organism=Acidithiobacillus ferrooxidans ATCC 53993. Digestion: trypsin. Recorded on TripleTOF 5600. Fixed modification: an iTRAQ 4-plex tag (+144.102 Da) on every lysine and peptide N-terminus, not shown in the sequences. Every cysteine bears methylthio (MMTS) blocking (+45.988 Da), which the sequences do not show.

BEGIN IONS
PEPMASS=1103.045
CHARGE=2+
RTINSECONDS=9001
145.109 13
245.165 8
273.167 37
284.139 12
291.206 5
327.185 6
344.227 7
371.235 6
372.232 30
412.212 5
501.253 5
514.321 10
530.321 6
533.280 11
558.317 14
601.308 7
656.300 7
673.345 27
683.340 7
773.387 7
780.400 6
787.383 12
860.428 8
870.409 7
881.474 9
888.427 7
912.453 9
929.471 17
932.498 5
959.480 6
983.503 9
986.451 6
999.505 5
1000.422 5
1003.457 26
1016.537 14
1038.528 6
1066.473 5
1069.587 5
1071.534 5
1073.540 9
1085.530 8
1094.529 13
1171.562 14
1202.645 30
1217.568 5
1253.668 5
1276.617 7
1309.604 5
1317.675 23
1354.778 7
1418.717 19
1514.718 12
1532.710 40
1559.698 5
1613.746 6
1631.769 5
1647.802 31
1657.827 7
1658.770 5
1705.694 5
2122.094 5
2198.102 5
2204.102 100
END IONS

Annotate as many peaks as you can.
b1 (273.167) | y14 (1647.802) | b2 (372.232) | y10 (1202.645) | b4 (673.345) | b7 (1003.457) | y11 (1317.675) | y12 (1418.717) | y8 (1016.537) | b9-H2O (1171.562) | b3 (558.317) | whole tag (145.109) | prec-NH3++ (1094.529) | b5 (787.383) | y13-H2O (1514.718) | int PW (284.139) | y4 (533.280) | b6 (888.427) | b10 (1276.617) | b6-H2O (870.409) | a3 (530.321) | b7-NH3 (986.451) | y8-NH3 (999.505) | b12 (1559.698)

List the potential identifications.
QVWDNTDVSSPWLNLMR
Confidence: 99%
Other candidates: nothing close